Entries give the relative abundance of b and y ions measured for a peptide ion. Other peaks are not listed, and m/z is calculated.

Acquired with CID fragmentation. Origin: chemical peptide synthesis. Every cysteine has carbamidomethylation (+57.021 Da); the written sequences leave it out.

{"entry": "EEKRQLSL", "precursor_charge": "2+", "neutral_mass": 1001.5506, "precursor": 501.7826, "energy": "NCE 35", "mzs": [219.134, 259.092, 332.218, 372.740, 387.187, 392.719, 436.235, 437.261, 460.277, 543.289, 616.378, 671.347, 744.473, 784.431, 871.463], "intensities": [200, 30, 20, 1000, 20, 70, 750, 430, 40, 30, 170, 40, 110, 100, 30], "ion": ["y2", "b2", "y3", "y6++", "b3", "b6++", "b7++", "y7++", "y4", "b4", "y5", "b5", "y6", "b6", "b7"]}

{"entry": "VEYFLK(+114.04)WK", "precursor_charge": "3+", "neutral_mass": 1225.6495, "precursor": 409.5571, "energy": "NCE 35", "mzs": [147.113, 229.118, 288.169, 333.192, 344.711, 392.182, 418.245, 447.740, 499.777, 539.250, 564.298, 575.330, 652.334, 688.414, 835.482], "intensities": [30, 240, 70, 460, 40, 60, 20, 50, 1000, 180, 70, 310, 80, 100, 10], "ion": ["y1", "b2", "y3++", "y2", "y4++", "b3", "y5++", "b6++", "y6++", "b4", "y7++", "y3", "b5", "y4", "y5"]}

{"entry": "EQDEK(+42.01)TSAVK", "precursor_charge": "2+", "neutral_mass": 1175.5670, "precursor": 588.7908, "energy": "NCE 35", "mzs": [246.181, 258.108, 317.218, 338.205, 402.727, 404.250, 460.240, 466.204, 502.178, 505.298, 515.738, 524.269, 672.284, 675.404, 773.331, 804.446, 919.473, 931.400, 1030.469], "intensities": [190, 40, 140, 10, 40, 630, 200, 30, 40, 1000, 10, 20, 30, 690, 20, 130, 400, 10, 60], "ion": ["y2", "b2", "y3", "y6++", "y7++", "y4", "y8++", "b8++", "b4", "y5", "b9++", "y9++", "b5", "y6", "b6", "y7", "y8", "b8", "b9"]}

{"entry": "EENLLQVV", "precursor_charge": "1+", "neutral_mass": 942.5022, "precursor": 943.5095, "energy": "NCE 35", "mzs": [345.213, 458.297, 486.219, 571.381, 599.304, 685.424, 727.362, 826.430], "intensities": [50, 40, 60, 50, 250, 20, 450, 1000], "ion": ["y3", "y4", "b4", "y5", "b5", "y6", "b6", "b7"]}

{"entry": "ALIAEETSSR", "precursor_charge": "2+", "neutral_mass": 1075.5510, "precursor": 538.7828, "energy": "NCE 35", "mzs": [175.119, 185.128, 262.151, 298.213, 349.183, 369.250, 446.722, 450.231, 498.292, 503.264, 579.273, 627.335, 708.316, 728.383, 779.353, 815.415, 892.437, 902.447], "intensities": [30, 180, 180, 320, 270, 250, 870, 250, 220, 30, 370, 180, 600, 210, 1000, 120, 560, 40], "ion": ["y1", "b2", "y2", "b3", "y3", "b4", "y8++", "y4", "b5", "y9++", "y5", "b6", "y6", "b7", "y7", "b8", "y8", "b9"]}

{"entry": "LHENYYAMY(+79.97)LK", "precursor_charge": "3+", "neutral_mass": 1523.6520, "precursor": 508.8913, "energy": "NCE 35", "mzs": [147.113, 251.150, 260.197, 317.637, 329.153, 353.156, 380.193, 410.685, 434.687, 446.203, 494.236, 503.227, 516.219, 633.238, 634.267, 637.762, 657.299, 689.781, 705.304, 706.291, 820.362, 868.367, 891.400], "intensities": [20, 10, 40, 270, 50, 380, 20, 410, 240, 540, 70, 390, 10, 80, 610, 20, 450, 20, 1000, 250, 200, 40, 160], "ion": ["y1", "b2", "y2", "y4++", "b5++", "y5++", "b3", "b6++", "y6++", "b7++", "b4", "y3", "y7++", "b9++", "y4", "y9++", "b5", "b10++", "y5", "y10++", "b6", "y6", "b7"]}

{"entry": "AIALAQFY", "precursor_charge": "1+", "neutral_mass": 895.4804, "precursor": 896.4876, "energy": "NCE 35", "mzs": [256.166, 329.150, 369.250, 440.287, 457.208, 528.245, 568.345, 641.329, 712.366, 715.414, 825.451], "intensities": [10, 20, 30, 110, 80, 50, 250, 110, 130, 1000, 10], "ion": ["b3", "y2", "b4", "b5", "y3", "y4", "b6", "y5", "y6", "b7", "y7"]}

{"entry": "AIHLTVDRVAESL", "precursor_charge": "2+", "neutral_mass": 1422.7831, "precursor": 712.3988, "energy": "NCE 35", "mzs": [219.134, 322.187, 348.177, 395.209, 419.214, 435.271, 453.761, 495.267, 503.296, 518.282, 536.319, 538.814, 603.336, 620.338, 635.388, 646.852, 674.383, 676.880, 750.414, 789.410, 888.479, 906.516, 989.526, 1005.584, 1076.621, 1102.610, 1205.664, 1239.669], "intensities": [30, 200, 30, 10, 30, 140, 50, 20, 90, 70, 100, 190, 1000, 860, 70, 670, 130, 60, 60, 180, 170, 80, 440, 190, 220, 230, 70, 30], "ion": ["y2", "b3", "y3", "y7++", "y4", "b4", "b8++", "y9++", "b9++", "y5", "b5", "b10++", "b11++", "y11++", "b6", "b12++", "y6", "y12++", "b7", "y7", "y8", "b8", "y9", "b9", "b10", "y10", "b11", "y11"]}

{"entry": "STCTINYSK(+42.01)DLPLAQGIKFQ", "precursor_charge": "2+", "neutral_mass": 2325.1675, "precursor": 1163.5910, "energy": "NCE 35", "mzs": [349.118, 422.240, 535.324, 592.345, 711.832, 720.404, 743.917, 768.374, 791.441, 803.893, 840.356, 867.922, 882.470, 896.433, 904.525, 927.388, 989.536, 1001.578, 1017.022, 1069.551, 1090.556, 1097.493, 1114.662, 1120.075, 1212.520, 1229.689, 1325.604, 1399.794, 1486.826, 1535.741, 1606.778, 1649.890, 1734.837, 1763.933, 1791.858, 1877.017, 1904.942], "intensities": [10, 140, 30, 90, 20, 30, 40, 20, 240, 50, 80, 40, 20, 70, 100, 60, 40, 1000, 100, 60, 200, 90, 300, 80, 160, 90, 250, 90, 380, 100, 140, 80, 160, 180, 60, 20, 130], "ion": ["b3", "y3", "y4", "y5", "b12++", "y6", "y13++", "b13++", "y7", "b14++", "b7", "b15++", "y15++", "b16++", "y8", "b8", "y17++", "y9", "b18++", "y18++", "b19++", "b9", "y10", "y19++", "b10", "y11", "b11", "y12", "y13", "b13", "b14", "y14", "b15", "y15", "b16", "y16", "b17"]}